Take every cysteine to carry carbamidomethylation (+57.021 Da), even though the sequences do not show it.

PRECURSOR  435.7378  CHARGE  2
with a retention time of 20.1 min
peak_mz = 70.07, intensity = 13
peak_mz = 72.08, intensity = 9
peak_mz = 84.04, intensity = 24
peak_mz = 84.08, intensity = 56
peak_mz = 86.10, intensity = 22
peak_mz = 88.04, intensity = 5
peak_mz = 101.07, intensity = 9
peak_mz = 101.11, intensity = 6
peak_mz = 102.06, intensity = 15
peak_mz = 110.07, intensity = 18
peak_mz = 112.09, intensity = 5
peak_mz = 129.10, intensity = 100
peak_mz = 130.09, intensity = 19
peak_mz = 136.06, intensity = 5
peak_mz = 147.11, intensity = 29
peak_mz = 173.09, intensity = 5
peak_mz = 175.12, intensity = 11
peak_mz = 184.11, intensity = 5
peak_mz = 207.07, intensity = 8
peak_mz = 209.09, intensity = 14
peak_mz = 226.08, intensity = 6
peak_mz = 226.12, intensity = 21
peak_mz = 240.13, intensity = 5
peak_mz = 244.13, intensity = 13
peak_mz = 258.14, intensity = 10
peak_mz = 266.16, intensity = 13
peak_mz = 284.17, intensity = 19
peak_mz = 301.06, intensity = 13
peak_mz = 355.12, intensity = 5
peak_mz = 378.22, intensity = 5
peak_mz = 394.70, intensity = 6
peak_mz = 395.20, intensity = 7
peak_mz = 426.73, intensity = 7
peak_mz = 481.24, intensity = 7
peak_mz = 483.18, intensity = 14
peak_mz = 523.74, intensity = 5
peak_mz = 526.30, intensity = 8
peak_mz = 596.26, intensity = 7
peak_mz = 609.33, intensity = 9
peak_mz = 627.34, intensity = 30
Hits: {"DKTLEHK": 0.99}
Mods: none
Molecular formula: C37H63N11O13
Backbone bonds with an ion: 5 of 6
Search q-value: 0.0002
Measured neutral mass: 869.461 Da
Explained peaks:
84.04: immonium E-18
84.08: immonium K-17
86.10: immonium L/I
88.04: a1
101.11: immonium K
102.06: immonium E
110.07: immonium H
129.10: y1-18
130.09: y1-17
147.11: y1
226.12: b2-18
244.13: b2
266.16: y2-18
284.17: y2
378.22: y6^2
395.20: y3-18
426.73: precursor-18^2
481.24: int TLEH
526.30: y4
609.33: y5-18
627.34: y5

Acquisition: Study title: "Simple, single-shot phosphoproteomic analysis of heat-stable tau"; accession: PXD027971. The study's record names Macaca mulatta and Rattus norvegicus. Conditions of this sample: material: dorsolateral prefrontal cortex; time: 15.5 years of age; age group: young; extract: heat-stable fraction, total lysate (unenriched). The proteins were cleaved with trypsin. Data acquired on Q Exactive.